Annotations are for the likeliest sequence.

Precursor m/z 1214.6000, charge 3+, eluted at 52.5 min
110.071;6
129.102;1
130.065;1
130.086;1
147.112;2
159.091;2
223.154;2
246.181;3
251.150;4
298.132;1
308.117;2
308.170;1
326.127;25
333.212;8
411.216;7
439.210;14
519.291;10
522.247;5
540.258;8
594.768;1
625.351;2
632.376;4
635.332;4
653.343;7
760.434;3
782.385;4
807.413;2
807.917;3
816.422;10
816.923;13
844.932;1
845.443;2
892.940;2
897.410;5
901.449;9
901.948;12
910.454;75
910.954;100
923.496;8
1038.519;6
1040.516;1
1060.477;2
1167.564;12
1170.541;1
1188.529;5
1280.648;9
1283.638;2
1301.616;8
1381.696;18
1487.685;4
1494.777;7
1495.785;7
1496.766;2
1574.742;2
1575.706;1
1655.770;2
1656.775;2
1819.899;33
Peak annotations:
y1 147.112
y2 246.181
y3 333.212
y4 519.291
y5 632.376
y6 760.434
y7 923.496
y8 1038.519
y9 1167.564
y10 1280.648
y11 1381.696
y12 1494.777
y13 2+ 816.422
y14 2+ 844.932
y15 1819.899
y15 2+ 910.454
y1-H2O 129.102
y1-NH3 130.086
y13-H2O 2+ 807.413
y13-NH3 2+ 807.917
y15-H2O 2+ 901.449
y15-NH3 2+ 901.948
int HL-CO 223.154
int HL 251.150
int GHL 308.170
int MGH 326.127
int MGHL 439.210
H immonium 110.071
W immonium 159.091
y13 2+ iso1 816.923
y15 2+ iso1 910.954
y12 iso1 1495.785
Assignment: DLSDIVEGILNAHDTTKMGHLTLEDYQIWSVK (prob. 90%)
Modified residues: none
Calculated mass: 3640.8083 Da
Explained intensity: 83%
Cleavages seen: 15 of 31

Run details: The sample is from Homo sapiens. Precursor fragmentation: HCD.